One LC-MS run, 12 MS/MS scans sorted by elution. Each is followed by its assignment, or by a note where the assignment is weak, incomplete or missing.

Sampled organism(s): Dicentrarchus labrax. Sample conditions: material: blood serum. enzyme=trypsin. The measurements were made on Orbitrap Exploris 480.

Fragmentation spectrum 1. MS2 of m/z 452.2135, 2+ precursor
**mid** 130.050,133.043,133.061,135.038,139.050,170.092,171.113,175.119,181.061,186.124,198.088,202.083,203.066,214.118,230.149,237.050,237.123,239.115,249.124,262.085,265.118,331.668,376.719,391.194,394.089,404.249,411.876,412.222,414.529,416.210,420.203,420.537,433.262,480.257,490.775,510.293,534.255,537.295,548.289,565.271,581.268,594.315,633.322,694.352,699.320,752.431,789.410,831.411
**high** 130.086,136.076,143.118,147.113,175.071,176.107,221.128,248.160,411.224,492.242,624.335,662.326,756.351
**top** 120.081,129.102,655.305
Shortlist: {"FTYTSER": "firm, 98%"}
Modifications: none
Monoisotopic mass: 902.4134 Da
Organism: Dicentrarchus labrax
Marked peaks: 175.119 (y1); 391.194 (y3); 492.242 (y4); 655.305 (y5); 756.351 (y6); 249.124 (b2); 221.128 (a2); 120.081 (imm F); 136.076 (imm Y)

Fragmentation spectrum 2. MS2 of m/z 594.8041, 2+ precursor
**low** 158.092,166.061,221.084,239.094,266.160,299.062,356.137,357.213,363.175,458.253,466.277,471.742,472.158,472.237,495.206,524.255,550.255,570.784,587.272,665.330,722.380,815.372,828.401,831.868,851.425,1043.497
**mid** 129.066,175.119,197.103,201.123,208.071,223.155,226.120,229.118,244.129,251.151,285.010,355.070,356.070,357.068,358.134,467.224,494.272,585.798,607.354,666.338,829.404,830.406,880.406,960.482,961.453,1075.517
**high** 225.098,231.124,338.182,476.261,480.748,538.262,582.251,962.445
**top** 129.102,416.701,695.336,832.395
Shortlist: {"IDKHIDEYR": "firm, 99%"}
Modifications: none
Monoisotopic mass: 1187.5935 Da
Organism: Dicentrarchus labrax
Peptide ends: one end was not made by the enzyme
Marked peaks: 175.119 (y1); 338.182 (y2); 467.224 (y3); 582.251 (y4); 695.336 (y5); 832.395 (y6); 416.701 (y6++); 960.482 (y7); 480.748 (y7++); 1075.517 (y8); 538.262 (y8++); 229.118 (b2); 357.213 (b3); 494.272 (b4); 607.354 (b5); 722.380 (b6); 851.425 (b7); 158.092 (y1-NH3); 815.372 (y6-NH3); 471.742 (y7-H2O++); 472.237 (y7-NH3++); 476.261 (b4-H2O); 201.123 (a2); 466.277 (a4); 585.798 (p-H2O++); 223.155 (internal HI-CO); 244.129 (internal DK); 251.151 (internal HI); 266.160 (internal KH)

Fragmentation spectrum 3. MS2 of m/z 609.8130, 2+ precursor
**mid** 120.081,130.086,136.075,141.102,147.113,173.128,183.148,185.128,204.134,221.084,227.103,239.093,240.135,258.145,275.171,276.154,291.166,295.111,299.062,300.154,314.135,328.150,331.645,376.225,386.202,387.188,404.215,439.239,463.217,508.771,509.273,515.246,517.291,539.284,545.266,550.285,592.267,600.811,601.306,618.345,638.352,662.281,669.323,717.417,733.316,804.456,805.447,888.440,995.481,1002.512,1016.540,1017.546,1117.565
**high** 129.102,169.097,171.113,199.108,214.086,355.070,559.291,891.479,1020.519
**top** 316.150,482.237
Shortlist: {"TPESSVTLQQ[Deamidated]K": "fair, 75%", "TPESSVTLQ[Deamidated]QK": "speculative, 25%"}
Same sequence; the site is what is uncertain.
Organism: Dicentrarchus labrax
Marked peaks, taking the likeliest candidate: 147.113 (y1); 276.154 (y2); 404.215 (y3); 618.345 (y5); 717.417 (y6); 891.479 (y8); 1020.519 (y9); 1117.565 (y10); 559.291 (y10++); 199.108 (b2); 328.150 (b3); 129.102 (y1-H2O); 130.086 (y1-NH3); 258.145 (y2-H2O); 386.202 (y3-H2O); 387.188 (y3-NH3); 1002.512 (y9-H2O); 550.285 (y10-H2O++); 171.113 (a2); 300.154 (a3); 600.811 (p-H2O++); 601.306 (p-NH3++); 314.135 (internal PES)

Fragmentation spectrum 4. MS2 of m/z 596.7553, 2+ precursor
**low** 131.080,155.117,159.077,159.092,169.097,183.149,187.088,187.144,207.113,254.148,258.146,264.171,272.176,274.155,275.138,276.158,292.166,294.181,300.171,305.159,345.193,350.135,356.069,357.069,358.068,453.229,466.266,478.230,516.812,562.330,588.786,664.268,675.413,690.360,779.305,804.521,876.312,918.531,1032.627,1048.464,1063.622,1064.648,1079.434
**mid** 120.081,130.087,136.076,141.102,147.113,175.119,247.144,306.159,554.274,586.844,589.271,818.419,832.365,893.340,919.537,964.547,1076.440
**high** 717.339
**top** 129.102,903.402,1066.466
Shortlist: {"IWNN[Deamidated]ENDMR": "tentative, 60%", "IWN[Deamidated]NENDMR": "speculative, 15%"}
Same sequence; the site is what is uncertain.
Marked peaks, taking the likeliest candidate: 175.119 (y1); 306.159 (y2); 664.268 (y5); 779.305 (y6); 893.340 (y7); 1079.434 (y8); 300.171 (b2); 876.312 (y7-NH3); 272.176 (a2); 159.092 (imm W)

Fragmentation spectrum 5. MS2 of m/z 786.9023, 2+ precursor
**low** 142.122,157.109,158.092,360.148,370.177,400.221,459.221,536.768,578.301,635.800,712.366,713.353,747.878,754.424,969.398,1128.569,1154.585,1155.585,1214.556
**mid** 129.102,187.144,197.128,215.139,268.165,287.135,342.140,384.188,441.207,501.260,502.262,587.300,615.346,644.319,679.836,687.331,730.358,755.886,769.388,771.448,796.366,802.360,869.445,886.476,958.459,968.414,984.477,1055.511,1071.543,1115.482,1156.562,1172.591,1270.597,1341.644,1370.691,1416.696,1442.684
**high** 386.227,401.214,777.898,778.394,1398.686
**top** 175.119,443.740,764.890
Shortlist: {"ITANTADDRITPER": "firm, 99%"}
Modifications: none
Monoisotopic mass: 1571.7903 Da
Organism: Dicentrarchus labrax
Peptide ends: one end was not made by the enzyme
Marked peaks: 175.119 (y1); 401.214 (y3); 502.262 (y4); 615.346 (y5); 771.448 (y6); 886.476 (y7); 443.740 (y7++); 536.768 (y9++); 587.300 (y10++); 644.319 (y11++); 679.836 (y12++); 730.358 (y13++); 215.139 (b2); 400.221 (b4); 687.331 (b7); 802.360 (b8); 958.459 (b9); 1071.543 (b10); 1172.591 (b11); 1398.686 (b13); 157.109 (y1-H2O); 158.092 (y1-NH3); 287.135 (y2-NH3); 384.188 (y3-NH3); 754.424 (y6-NH3); 869.445 (y7-NH3); 984.477 (y8-NH3); 1055.511 (y9-NH3); 1156.562 (y10-NH3); 1270.597 (y11-NH3); 635.800 (y11-NH3++); 1341.644 (y12-NH3); 1442.684 (y13-NH3); 197.128 (b2-H2O); 268.165 (b3-H2O); 1154.585 (b11-H2O); 187.144 (a2); 1370.691 (a13); 777.898 (p-H2O++); 778.394 (p-NH3++); 1155.585 (b11-H2O M+1)

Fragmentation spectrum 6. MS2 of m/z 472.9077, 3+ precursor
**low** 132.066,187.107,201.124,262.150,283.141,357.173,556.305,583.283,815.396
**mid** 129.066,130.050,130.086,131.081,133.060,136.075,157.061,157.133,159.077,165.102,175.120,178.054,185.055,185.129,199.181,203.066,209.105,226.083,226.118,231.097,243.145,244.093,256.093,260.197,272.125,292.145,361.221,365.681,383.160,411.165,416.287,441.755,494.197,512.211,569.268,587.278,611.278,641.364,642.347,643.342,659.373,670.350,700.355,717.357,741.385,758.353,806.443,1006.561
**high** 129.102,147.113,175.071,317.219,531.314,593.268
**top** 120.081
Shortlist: {"SDAHTVFQN[Deamidated]VGLK": "firm, 98%"}
Modifications: deamidation on N9
Monoisotopic mass: 1415.7045 Da
Organism: Dicentrarchus labrax
Marked peaks: 147.113 (y1); 260.197 (y2); 317.219 (y3); 416.287 (y4); 531.314 (y5); 659.373 (y6); 806.443 (y7); 1006.561 (y9); 203.066 (b2); 411.165 (b4); 512.211 (b5); 611.278 (b6); 758.353 (b7); 129.102 (y1-H2O); 130.086 (y1-NH3); 642.347 (y6-NH3); 185.055 (b2-H2O); 256.093 (b3-H2O); 494.197 (b5-H2O); 593.268 (b6-H2O); 175.071 (a2); 583.283 (a6); 201.124 (internal TV); 209.105 (internal AH); 244.093 (internal QN[Deamidated]); 272.125 (internal N[Deamidated]VG); 120.081 (imm F)

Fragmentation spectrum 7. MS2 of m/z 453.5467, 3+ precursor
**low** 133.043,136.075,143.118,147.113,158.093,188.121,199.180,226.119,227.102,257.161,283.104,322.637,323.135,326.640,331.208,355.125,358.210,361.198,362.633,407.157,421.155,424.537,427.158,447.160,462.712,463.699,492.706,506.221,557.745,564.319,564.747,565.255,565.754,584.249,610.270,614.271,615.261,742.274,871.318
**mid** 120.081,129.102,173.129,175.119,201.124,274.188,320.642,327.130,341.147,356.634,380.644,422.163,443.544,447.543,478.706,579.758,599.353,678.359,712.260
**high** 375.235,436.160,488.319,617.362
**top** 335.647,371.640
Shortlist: {"SLFSPGDEITVR and a calcium ion in place of two protons (+37.947 Da), position not fixed by the fragments": "good, 90%"}
Organism: Dicentrarchus labrax
Marked peaks: 175.119 (y1); 274.188 (y2); 375.235 (y3); 188.121 (y3++); 488.319 (y4); 617.362 (y5); 462.712 (y8++); 506.221 (y9++); 579.758 (y10++); 424.537 (y11+++); 201.124 (b2); 742.274 (b7); 871.318 (b8); 158.093 (y1-NH3); 257.161 (y2-NH3); 358.210 (y3-NH3); 599.353 (y5-H2O); 173.129 (a2); 447.543 (p-H2O+++); 120.081 (imm F)

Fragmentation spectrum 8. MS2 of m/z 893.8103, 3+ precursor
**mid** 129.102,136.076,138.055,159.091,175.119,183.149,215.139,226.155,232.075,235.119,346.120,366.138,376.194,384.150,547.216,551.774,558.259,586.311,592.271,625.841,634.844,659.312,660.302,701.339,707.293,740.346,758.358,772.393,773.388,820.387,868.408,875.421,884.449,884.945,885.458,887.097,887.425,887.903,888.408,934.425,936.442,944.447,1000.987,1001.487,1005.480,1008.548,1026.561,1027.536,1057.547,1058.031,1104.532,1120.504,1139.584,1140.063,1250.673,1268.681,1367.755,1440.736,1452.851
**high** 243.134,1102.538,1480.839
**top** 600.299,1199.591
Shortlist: {"LEVGSDVRPTLTVLPPSSEELQQGK": "tentative, 40%"}
Marked peaks: 1005.480 (y9); 1102.538 (y10); 551.774 (y10++); 1199.591 (y11); 600.299 (y11++); 243.134 (b2); 1268.681 (b12); 634.844 (b12++); 1367.755 (b13); 1480.839 (b14); 129.102 (y1-H2O); 1250.673 (b12-H2O); 625.841 (b12-H2O++); 215.139 (a2); 1452.851 (a14)

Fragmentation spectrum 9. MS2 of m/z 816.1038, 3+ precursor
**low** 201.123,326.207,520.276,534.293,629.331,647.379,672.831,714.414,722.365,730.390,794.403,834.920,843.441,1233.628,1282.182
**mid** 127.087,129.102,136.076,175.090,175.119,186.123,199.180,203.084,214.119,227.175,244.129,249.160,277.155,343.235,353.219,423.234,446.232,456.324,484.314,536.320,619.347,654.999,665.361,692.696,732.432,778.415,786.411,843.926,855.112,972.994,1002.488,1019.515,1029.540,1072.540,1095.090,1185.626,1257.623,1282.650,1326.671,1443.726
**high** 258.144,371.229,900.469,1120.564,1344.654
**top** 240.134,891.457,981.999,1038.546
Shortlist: {"GSLIIYLDKVSHTQPEEITFR": "fair, 75%"}
Marked peaks: 175.119 (y1); 423.234 (y3); 536.320 (y4); 665.361 (y5); 794.403 (y6); 891.457 (y7); 446.232 (y7++); 1019.515 (y8); 1120.564 (y9); 1257.623 (y10); 1344.654 (y11); 672.831 (y11++); 1443.726 (y12); 722.365 (y12++); 786.411 (y13++); 843.926 (y14++); 900.469 (y15++); 981.999 (y16++); 1038.546 (y17++); 1095.090 (y18++); 730.390 (y18+++); 258.144 (b3); 371.229 (b4); 484.314 (b5); 647.379 (b6); 1002.488 (y8-NH3); 834.920 (y14-H2O++); 972.994 (y16-H2O++); 1029.540 (y17-H2O++); 240.134 (b3-H2O); 353.219 (b4-H2O); 343.235 (a4); 199.180 (internal LI-CO); 201.123 (internal SL); 227.175 (internal LI); 244.129 (internal DK); 249.160 (internal IY-CO); 277.155 (internal IY); 520.276 (internal YLDK); 136.076 (imm Y)

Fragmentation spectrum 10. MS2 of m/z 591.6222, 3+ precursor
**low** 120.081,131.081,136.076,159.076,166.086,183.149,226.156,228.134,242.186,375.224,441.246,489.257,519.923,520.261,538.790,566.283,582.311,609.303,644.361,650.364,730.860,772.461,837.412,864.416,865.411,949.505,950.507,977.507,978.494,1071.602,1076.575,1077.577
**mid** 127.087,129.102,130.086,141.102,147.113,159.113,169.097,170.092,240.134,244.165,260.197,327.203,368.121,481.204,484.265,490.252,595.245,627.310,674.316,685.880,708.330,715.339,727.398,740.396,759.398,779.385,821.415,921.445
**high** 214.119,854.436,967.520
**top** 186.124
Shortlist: {"GGTPLTDFIQYPAVQK with a calcium ion in place of two protons (+37.947 Da) (unlocalised)": "tentative, 40%"}
Marked peaks: 147.113 (y1); 674.316 (y11++); 730.860 (y12++); 779.385 (y13++); 519.923 (y13+++); 129.102 (y1-H2O); 130.086 (y1-NH3); 1076.575 (y9-NH3); 538.790 (y9-NH3++); 120.081 (imm F); 136.076 (imm Y); 520.261 (y13+++ M+1); 1077.577 (y9-NH3 M+1)

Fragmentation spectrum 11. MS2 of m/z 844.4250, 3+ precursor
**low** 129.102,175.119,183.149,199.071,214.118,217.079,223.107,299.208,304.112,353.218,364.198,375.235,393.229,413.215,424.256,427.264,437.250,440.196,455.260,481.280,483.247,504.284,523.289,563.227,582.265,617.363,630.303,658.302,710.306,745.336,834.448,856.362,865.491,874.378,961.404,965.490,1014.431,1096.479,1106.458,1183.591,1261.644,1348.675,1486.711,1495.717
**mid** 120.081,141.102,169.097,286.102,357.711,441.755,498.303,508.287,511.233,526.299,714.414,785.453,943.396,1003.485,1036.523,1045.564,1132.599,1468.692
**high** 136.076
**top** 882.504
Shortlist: {"GVGLGAAPGPGM[Oxidation]AFAESYPAPIETVR": "good, 85%", "GVGLGAAP[Oxidation]GPGMAFAESYPAPIETVR": "speculative, 5%", "GVGLGAAPGP[Oxidation]GMAFAESYPAPIETVR": "speculative, 5%"}
Same sequence; the site is what is uncertain.
Modifications: oxidation on M12
Monoisotopic mass: 2530.2526 Da
Organism: Dicentrarchus labrax
Peptide ends: one end was not made by the enzyme
Marked peaks, taking the likeliest candidate: 175.119 (y1); 375.235 (y3); 617.363 (y5); 714.414 (y6); 357.711 (y6++); 785.453 (y7); 393.229 (y7++); 882.504 (y8); 441.755 (y8++); 1045.564 (y9); 523.289 (y9++); 1132.599 (y10); 1261.644 (y11); 1003.485 (y19++); 214.118 (b3); 455.260 (b6); 526.299 (b7); 834.448 (b11); 1486.711 (b17); 437.250 (b6-H2O); 508.287 (b7-H2O); 1468.692 (b17-H2O); 129.102 (a2); 427.264 (a6); 498.303 (a7); 141.102 (internal AP-CO); 169.097 (internal AP); 120.081 (imm F); 136.076 (imm Y)

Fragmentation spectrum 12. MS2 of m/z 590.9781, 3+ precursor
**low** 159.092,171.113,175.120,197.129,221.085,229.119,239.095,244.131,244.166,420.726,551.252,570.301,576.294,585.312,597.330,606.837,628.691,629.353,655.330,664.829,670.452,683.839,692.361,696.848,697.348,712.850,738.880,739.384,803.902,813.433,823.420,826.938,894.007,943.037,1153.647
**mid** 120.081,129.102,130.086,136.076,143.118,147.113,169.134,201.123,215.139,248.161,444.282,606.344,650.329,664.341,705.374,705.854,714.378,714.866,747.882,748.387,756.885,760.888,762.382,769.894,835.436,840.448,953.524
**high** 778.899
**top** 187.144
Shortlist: {"TLETDKIFDLLPVTK with a calcium ion in place of two protons (+37.947 Da) (unlocalised)": "good, 90%"}
Organism: Dicentrarchus labrax
Marked peaks: 147.113 (y1); 248.161 (y2); 444.282 (y4); 670.452 (y6); 823.420 (y7); 606.344 (y10++); 714.378 (y12++); 778.899 (y13++); 835.436 (y14++); 215.139 (b2); 551.252 (b9++); 712.850 (b12++); 762.382 (b13++); 129.102 (y1-H2O); 130.086 (y1-NH3); 597.330 (y10-H2O++); 705.374 (y12-H2O++); 705.854 (y12-NH3++); 769.894 (y13-H2O++); 826.938 (y14-NH3++); 197.129 (b2-H2O); 655.330 (b11-H2O++); 803.902 (b14-H2O++); 187.144 (a2); 585.312 (p-NH3+++); 201.123 (internal VT); 244.131 (internal DK); 120.081 (imm F)